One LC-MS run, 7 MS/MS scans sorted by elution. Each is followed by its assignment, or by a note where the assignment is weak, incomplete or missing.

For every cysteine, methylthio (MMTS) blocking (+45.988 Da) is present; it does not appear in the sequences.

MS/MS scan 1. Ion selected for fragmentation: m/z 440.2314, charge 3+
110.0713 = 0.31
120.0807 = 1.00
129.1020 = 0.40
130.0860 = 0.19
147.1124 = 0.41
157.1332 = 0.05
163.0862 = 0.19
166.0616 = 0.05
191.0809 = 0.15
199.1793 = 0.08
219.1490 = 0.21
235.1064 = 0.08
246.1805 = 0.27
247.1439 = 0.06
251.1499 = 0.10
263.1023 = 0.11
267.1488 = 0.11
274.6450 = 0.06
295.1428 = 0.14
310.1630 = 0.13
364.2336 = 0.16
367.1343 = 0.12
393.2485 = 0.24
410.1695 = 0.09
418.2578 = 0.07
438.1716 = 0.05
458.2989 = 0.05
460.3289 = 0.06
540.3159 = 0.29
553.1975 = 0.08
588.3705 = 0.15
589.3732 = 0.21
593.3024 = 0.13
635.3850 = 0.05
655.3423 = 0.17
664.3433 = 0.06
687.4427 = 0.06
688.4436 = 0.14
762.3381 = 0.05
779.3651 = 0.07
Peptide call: LIHNN[+0.9840]ADFFVK (confidence 60%) or LIHN[+0.9840]NADFFVK (confidence 35%)
From protein: T-complex protein 1 subunit eta (CCT7, P42943)
Labelled peaks for the leading candidate:
110.0713 = 0.31 (Imm-H)
120.0807 = 1.00 (Imm-F)
129.1020 = 0.40 (y1-H2O)
130.0860 = 0.19 (y1-NH3)
147.1124 = 0.41 (y1)
157.1332 = 0.05 (n/a)
163.0862 = 0.19 (n/a)
166.0616 = 0.05 (n/a)
191.0809 = 0.15 (n/a)
199.1793 = 0.08 (a2)
219.1490 = 0.21 (int. FV-CO)
235.1064 = 0.08 (int. DF-CO)
246.1805 = 0.27 (y2)
247.1439 = 0.06 (int. FV)
251.1499 = 0.10 (int. IH)
263.1023 = 0.11 (int. DF)
267.1488 = 0.11 (int. FF-CO)
274.6450 = 0.06 (n/a)
295.1428 = 0.14 (int. FF)
310.1630 = 0.13 (n/a)
364.2336 = 0.16 (b3)
367.1343 = 0.12 (int. HNN[+0.9840])
393.2485 = 0.24 (y3)
410.1695 = 0.09 (int. DFF)
418.2578 = 0.07 (n/a)
438.1716 = 0.05 (int. HNN[+0.9840]A)
458.2989 = 0.05 (n/a)
460.3289 = 0.06 (n/a)
540.3159 = 0.29 (y4)
553.1975 = 0.08 (n/a)
588.3705 = 0.15 (n/a)
589.3732 = 0.21 (n/a)
593.3024 = 0.13 (b5)
635.3850 = 0.05 (n/a)
655.3423 = 0.17 (y5)
664.3433 = 0.06 (b6)
687.4427 = 0.06 (n/a)
688.4436 = 0.14 (n/a)
762.3381 = 0.05 (b7-NH3)
779.3651 = 0.07 (b7)

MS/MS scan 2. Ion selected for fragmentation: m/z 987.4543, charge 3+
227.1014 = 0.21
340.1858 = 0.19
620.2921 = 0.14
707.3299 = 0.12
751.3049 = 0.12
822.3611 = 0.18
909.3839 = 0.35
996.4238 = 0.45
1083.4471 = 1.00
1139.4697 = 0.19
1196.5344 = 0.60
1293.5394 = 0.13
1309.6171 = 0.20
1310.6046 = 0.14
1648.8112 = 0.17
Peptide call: ATPN[+0.9840]GDKM[+15.9949]QYSTPEILLSSSDSGSNAGSK at M+1 (confidence 85%) or none of these (confidence 15%)
PTMs: deamidation on N4 and oxidation on M8 | Formula: C121H195N33O51S | Theoretical neutral mass: 2958.3400 Da | Cleavages seen: 9 of 28 | From protein: Probable phosphatase PSR2 (PSR2, Q07949)
Labelled peaks:
227.1014 = 0.21 (int. PE)
340.1858 = 0.19 (int. PEI)
620.2921 = 0.14 (y7)
707.3299 = 0.12 (y8)
751.3049 = 0.12 (n/a)
822.3611 = 0.18 (y9)
909.3839 = 0.35 (y10)
996.4238 = 0.45 (y11)
1083.4471 = 1.00 (y12)
1139.4697 = 0.19 (n/a)
1196.5344 = 0.60 (y13)
1293.5394 = 0.13 (b12-H2O)
1309.6171 = 0.20 (y14)
1310.6046 = 0.14 (n/a)
1648.8112 = 0.17 (y17)

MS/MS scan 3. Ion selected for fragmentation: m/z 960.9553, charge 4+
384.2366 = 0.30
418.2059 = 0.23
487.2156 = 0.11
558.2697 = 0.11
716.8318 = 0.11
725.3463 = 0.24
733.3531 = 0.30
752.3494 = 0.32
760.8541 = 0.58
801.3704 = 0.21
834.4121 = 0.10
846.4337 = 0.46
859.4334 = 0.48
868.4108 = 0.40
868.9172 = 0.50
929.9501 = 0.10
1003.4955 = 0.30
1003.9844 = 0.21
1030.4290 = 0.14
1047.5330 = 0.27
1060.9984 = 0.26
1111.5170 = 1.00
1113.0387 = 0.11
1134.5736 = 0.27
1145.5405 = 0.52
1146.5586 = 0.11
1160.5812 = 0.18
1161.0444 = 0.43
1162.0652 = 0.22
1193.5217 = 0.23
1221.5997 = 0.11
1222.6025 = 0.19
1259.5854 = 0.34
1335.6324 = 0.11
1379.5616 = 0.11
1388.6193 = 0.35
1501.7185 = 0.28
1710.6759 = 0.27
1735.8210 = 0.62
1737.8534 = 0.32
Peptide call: GGIRPNTYTSSSNNAVTN[+0.9840]GNVPHIENPSDLSLDENR (confidence 80%) or GGIRPNTYTSSSNNAVTNGN[+0.9840]VPHIENPSDLSLDENR (confidence 10%)
From protein: Fork head protein homolog 1 (FKH1, P40466)
Labelled peaks for the leading candidate:
384.2366 = 0.30 (b4)
418.2059 = 0.23 (y3)
487.2156 = 0.11 (n/a)
558.2697 = 0.11 (n/a)
716.8318 = 0.11 (b14-NH3 2+)
725.3463 = 0.24 (b14 2+)
733.3531 = 0.30 (y6)
752.3494 = 0.32 (b15-NH3 2+)
760.8541 = 0.58 (b15 2+)
801.3704 = 0.21 (n/a)
834.4121 = 0.10 (n/a)
846.4337 = 0.46 (y7)
859.4334 = 0.48 (b8)
868.4108 = 0.40 (y15 2+)
868.9172 = 0.50 (y15 2+ 13C)
929.9501 = 0.10 (n/a)
1003.4955 = 0.30 (y18 2+)
1003.9844 = 0.21 (n/a)
1030.4290 = 0.14 (n/a)
1047.5330 = 0.27 (b10)
1060.9984 = 0.26 (y19 2+)
1111.5170 = 1.00 (y20 2+)
1113.0387 = 0.11 (n/a)
1134.5736 = 0.27 (b11)
1145.5405 = 0.52 (y10)
1146.5586 = 0.11 (n/a)
1160.5812 = 0.18 (n/a)
1161.0444 = 0.43 (y21 2+)
1162.0652 = 0.22 (n/a)
1193.5217 = 0.23 (n/a)
1221.5997 = 0.11 (b12)
1222.6025 = 0.19 (n/a)
1259.5854 = 0.34 (y11)
1335.6324 = 0.11 (b13)
1379.5616 = 0.11 (n/a)
1388.6193 = 0.35 (y12)
1501.7185 = 0.28 (y13)
1710.6759 = 0.27 (n/a)
1735.8210 = 0.62 (y15)
1737.8534 = 0.32 (n/a)

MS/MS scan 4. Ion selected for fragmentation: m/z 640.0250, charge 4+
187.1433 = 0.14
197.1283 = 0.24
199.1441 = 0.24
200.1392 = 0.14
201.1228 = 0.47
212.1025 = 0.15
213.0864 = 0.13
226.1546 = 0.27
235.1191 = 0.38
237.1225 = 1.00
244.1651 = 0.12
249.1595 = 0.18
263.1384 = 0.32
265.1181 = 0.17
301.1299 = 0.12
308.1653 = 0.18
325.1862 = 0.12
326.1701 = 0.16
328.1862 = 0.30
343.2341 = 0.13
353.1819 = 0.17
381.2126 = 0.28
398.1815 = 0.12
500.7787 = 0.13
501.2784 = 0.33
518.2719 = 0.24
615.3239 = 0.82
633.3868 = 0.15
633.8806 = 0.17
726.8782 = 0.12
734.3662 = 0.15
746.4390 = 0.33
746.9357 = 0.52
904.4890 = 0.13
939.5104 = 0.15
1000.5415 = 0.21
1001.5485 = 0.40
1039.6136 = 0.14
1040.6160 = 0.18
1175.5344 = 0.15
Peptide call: TYCGHGVGEFFHCSPNIPHYAK at M+1 (confidence 90%)
PTMs: only the fixed ones | Formula: C114H158N30O30S4 | Theoretical neutral mass: 2555.0643 Da | Cleavages seen: 6 of 21 | From protein: Methionine aminopeptidase 1 (MAP1, Q01662)
Labelled peaks:
187.1433 = 0.14 (n/a)
197.1283 = 0.24 (n/a)
199.1441 = 0.24 (n/a)
200.1392 = 0.14 (y2-H2O)
201.1228 = 0.47 (y2-NH3)
212.1025 = 0.15 (n/a)
213.0864 = 0.13 (n/a)
226.1546 = 0.27 (n/a)
235.1191 = 0.38 (n/a)
237.1225 = 1.00 (a2)
244.1651 = 0.12 (n/a)
249.1595 = 0.18 (n/a)
263.1384 = 0.32 (n/a)
265.1181 = 0.17 (b2)
301.1299 = 0.12 (n/a)
308.1653 = 0.18 (y5 2+)
325.1862 = 0.12 (int. PNI)
326.1701 = 0.16 (n/a)
328.1862 = 0.30 (n/a)
343.2341 = 0.13 (n/a)
353.1819 = 0.17 (n/a)
381.2126 = 0.28 (y3)
398.1815 = 0.12 (int. PHY)
500.7787 = 0.13 (n/a)
501.2784 = 0.33 (n/a)
518.2719 = 0.24 (y4)
615.3239 = 0.82 (y5)
633.3868 = 0.15 (n/a)
633.8806 = 0.17 (n/a)
726.8782 = 0.12 (n/a)
734.3662 = 0.15 (n/a)
746.4390 = 0.33 (n/a)
746.9357 = 0.52 (n/a)
904.4890 = 0.13 (n/a)
939.5104 = 0.15 (y8)
1000.5415 = 0.21 (n/a)
1001.5485 = 0.40 (n/a)
1039.6136 = 0.14 (n/a)
1040.6160 = 0.18 (n/a)
1175.5344 = 0.15 (y10)

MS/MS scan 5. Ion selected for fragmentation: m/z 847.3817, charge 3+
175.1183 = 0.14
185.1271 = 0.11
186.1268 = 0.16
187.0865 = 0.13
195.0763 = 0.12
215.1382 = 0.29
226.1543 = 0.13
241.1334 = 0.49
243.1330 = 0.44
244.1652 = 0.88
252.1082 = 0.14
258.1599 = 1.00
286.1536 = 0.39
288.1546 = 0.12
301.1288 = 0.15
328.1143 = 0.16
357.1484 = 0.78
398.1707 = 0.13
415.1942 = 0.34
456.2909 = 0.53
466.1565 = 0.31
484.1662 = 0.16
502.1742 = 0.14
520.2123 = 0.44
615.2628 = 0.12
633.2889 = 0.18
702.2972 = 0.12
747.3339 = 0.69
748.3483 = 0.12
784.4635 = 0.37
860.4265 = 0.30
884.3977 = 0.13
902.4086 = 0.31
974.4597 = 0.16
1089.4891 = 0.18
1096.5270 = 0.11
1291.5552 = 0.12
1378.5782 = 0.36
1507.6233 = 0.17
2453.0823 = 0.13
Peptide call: ETDSSISSILESSDDNINLYHNS (confidence 90%)
PTMs: none | Formula: C104H162N28O46 | Theoretical neutral mass: 2539.1198 Da | Precursor mass error: +1.4 ppm | Cleavages seen: 10 of 22 | From protein: Arrestin-related trafficking adapter 3 (ALY2, P47029)
Labelled peaks:
175.1183 = 0.14 (n/a)
185.1271 = 0.11 (n/a)
186.1268 = 0.16 (n/a)
187.0865 = 0.13 (n/a)
195.0763 = 0.12 (n/a)
215.1382 = 0.29 (n/a)
226.1543 = 0.13 (n/a)
241.1334 = 0.49 (n/a)
243.1330 = 0.44 (n/a)
244.1652 = 0.88 (n/a)
252.1082 = 0.14 (n/a)
258.1599 = 1.00 (n/a)
286.1536 = 0.39 (n/a)
288.1546 = 0.12 (int. SSI)
301.1288 = 0.15 (n/a)
328.1143 = 0.16 (b3-H2O)
357.1484 = 0.78 (y3)
398.1707 = 0.13 (n/a)
415.1942 = 0.34 (n/a)
456.2909 = 0.53 (n/a)
466.1565 = 0.31 (n/a)
484.1662 = 0.16 (n/a)
502.1742 = 0.14 (b5-H2O)
520.2123 = 0.44 (y4)
615.2628 = 0.12 (b6-H2O)
633.2889 = 0.18 (y5)
702.2972 = 0.12 (b7-H2O)
747.3339 = 0.69 (y6)
748.3483 = 0.12 (n/a)
784.4635 = 0.37 (n/a)
860.4265 = 0.30 (y7)
884.3977 = 0.13 (n/a)
902.4086 = 0.31 (b9-H2O)
974.4597 = 0.16 (y8)
1089.4891 = 0.18 (y9)
1096.5270 = 0.11 (n/a)
1291.5552 = 0.12 (y11)
1378.5782 = 0.36 (y12)
1507.6233 = 0.17 (y13)
2453.0823 = 0.13 (n/a)

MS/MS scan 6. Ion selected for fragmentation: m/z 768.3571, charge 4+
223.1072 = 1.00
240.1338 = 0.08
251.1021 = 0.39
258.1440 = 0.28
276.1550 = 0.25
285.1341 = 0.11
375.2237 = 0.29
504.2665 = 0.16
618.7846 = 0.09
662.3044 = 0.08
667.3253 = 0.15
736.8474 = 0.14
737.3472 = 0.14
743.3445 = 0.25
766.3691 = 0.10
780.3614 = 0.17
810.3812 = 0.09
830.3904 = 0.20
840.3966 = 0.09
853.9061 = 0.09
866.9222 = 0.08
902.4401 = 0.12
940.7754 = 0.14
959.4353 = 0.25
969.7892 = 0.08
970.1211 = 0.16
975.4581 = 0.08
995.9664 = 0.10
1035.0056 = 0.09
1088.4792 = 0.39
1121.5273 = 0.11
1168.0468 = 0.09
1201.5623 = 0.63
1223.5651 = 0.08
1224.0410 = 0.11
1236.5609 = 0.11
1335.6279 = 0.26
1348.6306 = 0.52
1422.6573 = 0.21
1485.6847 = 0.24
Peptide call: YSN[+0.9840]GLEAHEHSIFVHFLEEYYEVEK (confidence 90%)
PTMs: deamidation on N3 | Formula: C142H196N32O45 | Theoretical neutral mass: 3069.4032 Da | Precursor mass error: -1.3 ppm | Cleavages seen: 15 of 24 | From protein: Acetyl-CoA carboxylase (ACC1, Q00955)
Labelled peaks:
223.1072 = 1.00 (a2)
240.1338 = 0.08 (n/a)
251.1021 = 0.39 (b2)
258.1440 = 0.28 (y2-H2O)
276.1550 = 0.25 (y2)
285.1341 = 0.11 (int. HF)
375.2237 = 0.29 (y3)
504.2665 = 0.16 (y4)
618.7846 = 0.09 (n/a)
662.3044 = 0.08 (n/a)
667.3253 = 0.15 (y5)
736.8474 = 0.14 (n/a)
737.3472 = 0.14 (n/a)
743.3445 = 0.25 (y11 2+)
766.3691 = 0.10 (n/a)
780.3614 = 0.17 (n/a)
810.3812 = 0.09 (n/a)
830.3904 = 0.20 (y6)
840.3966 = 0.09 (n/a)
853.9061 = 0.09 (n/a)
866.9222 = 0.08 (n/a)
902.4401 = 0.12 (y22 3+)
940.7754 = 0.14 (y23 3+)
959.4353 = 0.25 (y7)
969.7892 = 0.08 (y24 3+)
970.1211 = 0.16 (y24 3+ 13C)
975.4581 = 0.08 (n/a)
995.9664 = 0.10 (n/a)
1035.0056 = 0.09 (y16 2+)
1088.4792 = 0.39 (y8)
1121.5273 = 0.11 (n/a)
1168.0468 = 0.09 (y18 2+)
1201.5623 = 0.63 (y9)
1223.5651 = 0.08 (n/a)
1224.0410 = 0.11 (n/a)
1236.5609 = 0.11 (n/a)
1335.6279 = 0.26 (n/a)
1348.6306 = 0.52 (y10)
1422.6573 = 0.21 (n/a)
1485.6847 = 0.24 (y11)

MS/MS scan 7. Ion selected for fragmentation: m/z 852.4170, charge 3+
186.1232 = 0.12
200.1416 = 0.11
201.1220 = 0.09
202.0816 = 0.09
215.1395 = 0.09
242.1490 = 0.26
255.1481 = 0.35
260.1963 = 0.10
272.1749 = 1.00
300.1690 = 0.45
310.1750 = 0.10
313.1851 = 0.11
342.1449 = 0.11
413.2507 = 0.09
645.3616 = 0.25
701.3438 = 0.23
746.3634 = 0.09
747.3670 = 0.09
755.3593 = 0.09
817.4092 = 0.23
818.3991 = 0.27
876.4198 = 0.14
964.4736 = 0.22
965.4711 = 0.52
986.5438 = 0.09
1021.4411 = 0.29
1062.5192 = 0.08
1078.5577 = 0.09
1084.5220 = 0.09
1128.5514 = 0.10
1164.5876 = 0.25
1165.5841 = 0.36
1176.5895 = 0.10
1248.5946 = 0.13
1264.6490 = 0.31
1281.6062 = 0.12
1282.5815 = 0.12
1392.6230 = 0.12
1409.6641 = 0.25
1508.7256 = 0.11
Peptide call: WILASM[+15.9949]Q[+0.9840]SLVQFIHEEMGQYK (confidence 50%) or WILASM[+15.9949]QSLVQFIHEEMGQYK at M+1 (confidence 40%) or none of these (confidence 10%)
From protein: Isoleucine--tRNA ligase, cytoplasmic (ILS1, P09436)
Labelled peaks for the leading candidate:
186.1232 = 0.12 (n/a)
200.1416 = 0.11 (n/a)
201.1220 = 0.09 (int. SL)
202.0816 = 0.09 (n/a)
215.1395 = 0.09 (n/a)
242.1490 = 0.26 (n/a)
255.1481 = 0.35 (n/a)
260.1963 = 0.10 (n/a)
272.1749 = 1.00 (a2)
300.1690 = 0.45 (b2)
310.1750 = 0.10 (y2)
313.1851 = 0.11 (n/a)
342.1449 = 0.11 (n/a)
413.2507 = 0.09 (b3)
645.3616 = 0.25 (n/a)
701.3438 = 0.23 (n/a)
746.3634 = 0.09 (y12-NH3 2+)
747.3670 = 0.09 (n/a)
755.3593 = 0.09 (n/a)
817.4092 = 0.23 (n/a)
818.3991 = 0.27 (n/a)
876.4198 = 0.14 (n/a)
964.4736 = 0.22 (n/a)
965.4711 = 0.52 (b16 2+)
986.5438 = 0.09 (n/a)
1021.4411 = 0.29 (y8)
1062.5192 = 0.08 (n/a)
1078.5577 = 0.09 (n/a)
1084.5220 = 0.09 (n/a)
1128.5514 = 0.10 (y19 2+)
1164.5876 = 0.25 (n/a)
1165.5841 = 0.36 (n/a)
1176.5895 = 0.10 (y20-NH3 2+)
1248.5946 = 0.13 (n/a)
1264.6490 = 0.31 (n/a)
1281.6062 = 0.12 (y10)
1282.5815 = 0.12 (n/a)
1392.6230 = 0.12 (y11-NH3)
1409.6641 = 0.25 (y11)
1508.7256 = 0.11 (y12)

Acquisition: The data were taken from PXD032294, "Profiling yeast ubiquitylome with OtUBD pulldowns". Species of origin: Saccharomyces cerevisiae. The study tests an affinity resin built from a high-affinity ubiquitin-binding domain (OtUBD) for enriching ubiquitylated proteins from budding yeast lysates. One experiment compares OtUBD resin with a control resin under native and denaturing lysis. A second compares OtUBD-enriched ubiquitylomes of wild-type yeast with E3 ligase deletion strains (bre1Δ, pib1Δ) by label-free quantitation. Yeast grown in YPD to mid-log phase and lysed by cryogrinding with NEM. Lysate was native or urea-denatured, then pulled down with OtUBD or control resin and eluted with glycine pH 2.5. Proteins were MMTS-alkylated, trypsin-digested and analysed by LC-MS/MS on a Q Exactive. Sample conditions: material: whole cell lysate, affinity pulldown eluate; medium: YPD; time: mid-exponential phase. Digestion protease: trypsin. The mass spectrometer was Q Exactive.